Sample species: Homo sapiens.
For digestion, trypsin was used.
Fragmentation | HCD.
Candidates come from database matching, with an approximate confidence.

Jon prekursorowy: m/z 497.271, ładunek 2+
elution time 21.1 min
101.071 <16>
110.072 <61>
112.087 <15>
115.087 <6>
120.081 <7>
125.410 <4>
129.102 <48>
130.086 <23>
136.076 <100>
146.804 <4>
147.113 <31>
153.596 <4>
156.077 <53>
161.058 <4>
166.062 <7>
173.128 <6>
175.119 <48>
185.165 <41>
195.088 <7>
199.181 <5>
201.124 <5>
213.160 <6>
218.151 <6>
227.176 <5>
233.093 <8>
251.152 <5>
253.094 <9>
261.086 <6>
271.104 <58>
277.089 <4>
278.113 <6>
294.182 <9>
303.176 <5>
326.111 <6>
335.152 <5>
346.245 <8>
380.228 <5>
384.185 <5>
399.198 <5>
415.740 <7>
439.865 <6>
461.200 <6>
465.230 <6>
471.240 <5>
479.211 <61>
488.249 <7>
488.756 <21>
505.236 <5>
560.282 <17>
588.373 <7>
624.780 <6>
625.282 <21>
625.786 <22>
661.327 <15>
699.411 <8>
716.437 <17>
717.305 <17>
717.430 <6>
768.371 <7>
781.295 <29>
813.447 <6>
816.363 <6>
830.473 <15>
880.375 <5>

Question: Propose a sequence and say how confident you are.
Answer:
1. YNQELKAK	0.99

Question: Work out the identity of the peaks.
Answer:
mz,ion
101.071,Q immonium
129.102,y1-H2O
130.086,y1-NH3
136.076,Y immonium
147.113,y1
201.124,y2-NH3
218.151,y2
261.086,b2-NH3
278.113,b2
346.245,y3
415.740,y7++
488.756,precursor-NH3++
588.373,y5
699.411,y6-NH3
716.437,y6
813.447,y7-NH3
830.473,y7

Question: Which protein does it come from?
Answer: Mitochondrial pyruvate carrier 2 (MPC2, O95563), residues 117 to 124.